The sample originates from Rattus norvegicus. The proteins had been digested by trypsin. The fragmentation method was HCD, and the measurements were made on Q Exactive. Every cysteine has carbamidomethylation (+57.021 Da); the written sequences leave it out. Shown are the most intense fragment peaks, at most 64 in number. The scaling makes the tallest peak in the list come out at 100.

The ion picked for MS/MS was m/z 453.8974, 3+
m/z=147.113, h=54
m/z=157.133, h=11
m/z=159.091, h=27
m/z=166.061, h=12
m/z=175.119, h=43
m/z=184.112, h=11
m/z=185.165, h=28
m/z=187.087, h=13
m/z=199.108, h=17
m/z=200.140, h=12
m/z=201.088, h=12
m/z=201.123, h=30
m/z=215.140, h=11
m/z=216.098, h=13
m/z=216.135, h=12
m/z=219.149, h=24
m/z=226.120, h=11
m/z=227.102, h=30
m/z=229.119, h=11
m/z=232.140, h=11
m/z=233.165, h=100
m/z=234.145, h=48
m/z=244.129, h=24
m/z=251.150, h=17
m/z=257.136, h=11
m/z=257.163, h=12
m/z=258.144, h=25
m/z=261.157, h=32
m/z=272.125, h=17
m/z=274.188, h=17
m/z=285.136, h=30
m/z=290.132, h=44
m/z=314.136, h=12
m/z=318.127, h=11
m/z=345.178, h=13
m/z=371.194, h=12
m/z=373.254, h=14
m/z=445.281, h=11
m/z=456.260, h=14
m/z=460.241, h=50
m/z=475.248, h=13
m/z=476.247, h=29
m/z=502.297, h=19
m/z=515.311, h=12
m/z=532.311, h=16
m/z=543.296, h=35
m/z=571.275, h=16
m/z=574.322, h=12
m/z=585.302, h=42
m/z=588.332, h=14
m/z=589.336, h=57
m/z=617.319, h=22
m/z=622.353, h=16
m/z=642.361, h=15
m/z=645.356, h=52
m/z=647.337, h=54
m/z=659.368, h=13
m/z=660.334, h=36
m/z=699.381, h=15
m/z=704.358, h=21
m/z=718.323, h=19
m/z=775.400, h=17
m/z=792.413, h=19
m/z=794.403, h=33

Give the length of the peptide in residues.
Its length is 11 residues.

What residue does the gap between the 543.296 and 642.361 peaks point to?
Gap: 99.065 | Match: valine (V) | Residue mass: 99.068

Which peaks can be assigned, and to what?
y(1) +K at 147.113; y(2) +S at 234.145; y(4) +PE at 460.241; y(6) +EE at 718.323; b(2) +KD at 244.129; b(4) +IW at 543.296; b(5) +V at 642.361; y(3)-H2O at 345.178; y(5)-H2O at 571.275; b(2)-H2O at 226.120; b(2)-NH3 at 227.102; a(2) at 216.135; internal PES at 314.136; W immonium at 159.091

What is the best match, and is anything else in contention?
KDIWVEEPESK, probability 99%
Another precursor seems to contribute: RVAEELALEQAK [z=3] - b(4) at 456.260; y(4) at 475.248; b(5) at 585.302; y(5) at 588.332; y(6) at 659.368